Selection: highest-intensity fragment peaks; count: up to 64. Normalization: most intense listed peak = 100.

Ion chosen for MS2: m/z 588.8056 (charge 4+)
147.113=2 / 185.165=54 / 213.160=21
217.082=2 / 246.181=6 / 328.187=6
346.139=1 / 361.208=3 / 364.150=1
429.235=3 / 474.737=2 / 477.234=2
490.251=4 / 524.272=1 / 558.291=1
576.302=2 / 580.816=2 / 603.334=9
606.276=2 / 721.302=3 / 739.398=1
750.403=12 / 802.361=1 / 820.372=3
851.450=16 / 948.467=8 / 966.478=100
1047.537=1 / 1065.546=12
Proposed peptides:
#1 APKVDIDVPDVDVHGPDWHLK	60%
Ions assigned: y1 +K at 147.113, b7 at 739.398

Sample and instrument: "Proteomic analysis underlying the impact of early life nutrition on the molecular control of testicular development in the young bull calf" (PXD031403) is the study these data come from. The sample material stems from Bos taurus. Conditions of this sample: material: testes parenchyma. The proteins were cleaved with trypsin. The spectra come from Q Exactive, and fragmentation was by HCD.